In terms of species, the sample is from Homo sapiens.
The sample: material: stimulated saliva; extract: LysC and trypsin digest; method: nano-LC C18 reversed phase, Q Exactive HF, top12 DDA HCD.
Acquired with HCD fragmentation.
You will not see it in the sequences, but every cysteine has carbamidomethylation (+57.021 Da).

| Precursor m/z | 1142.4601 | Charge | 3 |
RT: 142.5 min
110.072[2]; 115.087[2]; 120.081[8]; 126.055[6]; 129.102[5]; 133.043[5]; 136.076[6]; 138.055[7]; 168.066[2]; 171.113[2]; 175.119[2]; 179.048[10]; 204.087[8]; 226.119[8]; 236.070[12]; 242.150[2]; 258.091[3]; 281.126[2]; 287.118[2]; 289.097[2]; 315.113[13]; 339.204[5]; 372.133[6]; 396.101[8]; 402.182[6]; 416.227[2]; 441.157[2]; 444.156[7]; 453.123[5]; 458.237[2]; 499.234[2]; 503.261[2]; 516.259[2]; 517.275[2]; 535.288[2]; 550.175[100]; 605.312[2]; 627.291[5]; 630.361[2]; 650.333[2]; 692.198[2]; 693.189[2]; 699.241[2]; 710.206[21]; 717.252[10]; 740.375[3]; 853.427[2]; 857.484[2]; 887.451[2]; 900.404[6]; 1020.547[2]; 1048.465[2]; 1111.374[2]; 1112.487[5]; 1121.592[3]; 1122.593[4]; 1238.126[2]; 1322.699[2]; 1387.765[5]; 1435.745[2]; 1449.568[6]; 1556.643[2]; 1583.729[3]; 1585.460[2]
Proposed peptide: AVANFFSGSCAPCADGTDFPQLCQLCPGCGC with an M+1 precursor
Assignment confidence: 90%
Could also be: none close
Molecular formula: C141H210N40O48S6; Taxon: Homo sapiens; Neutral mass: 3424.358 Da (M+1 peak); Order taken from the database: A1-V2, N4-F5, S7-A11, P12-F19, P20-L22, C23-L25
Fragment matches:
110.072[2] [n/a]; 115.087[2] [n/a]; 120.081[8] [imm F]; 126.055[6] [n/a]; 129.102[5] [n/a]; 133.043[5] [imm C(cam)]; 136.076[6] [n/a]; 138.055[7] [n/a]; 168.066[2] [n/a]; 171.113[2] [b2]; 175.119[2] [n/a]; 179.048[10] [y1]; 204.087[8] [n/a]; 226.119[8] [int. PQ]; 236.070[12] [y2]; 242.150[2] [b3]; 258.091[3] [int. PC]; 281.126[2] [n/a]; 287.118[2] [n/a]; 289.097[2] [int. CQ]; 315.113[13] [int. CPG]; 339.204[5] [int. PQL]; 372.133[6] [int. PGCG]; 396.101[8] [y3]; 402.182[6] [int. QLC]; 416.227[2] [n/a]; 441.157[2] [n/a]; 444.156[7] [int. PCAD]; 453.123[5] [y4]; 458.237[2] [n/a]; 499.234[2] [int. PQLC]; 503.261[2] [b5]; 516.259[2] [n/a]; 517.275[2] [n/a]; 535.288[2] [n/a]; 550.175[100] [y5]; 605.312[2] [n/a]; 627.291[5] [int. PQLCQ]; 630.361[2] [n/a]; 650.333[2] [b6]; 692.198[2] [n/a]; 693.189[2] [n/a]; 699.241[2] [n/a]; 710.206[21] [y6]; 717.252[10] [n/a]; 740.375[3] [int. PQLCQL]; 853.427[2] [n/a]; 857.484[2] [n/a]; 887.451[2] [n/a]; 900.404[6] [n/a]; 1020.547[2] [n/a]; 1048.465[2] [n/a]; 1111.374[2] [y9]; 1112.487[5] [b11]; 1121.592[3] [n/a]; 1122.593[4] [n/a]; 1238.126[2] [n/a]; 1322.699[2] [n/a]; 1387.765[5] [n/a]; 1435.745[2] [n/a]; 1449.568[6] [y12]; 1556.643[2] [n/a]; 1583.729[3] [n/a]; 1585.460[2] [n/a]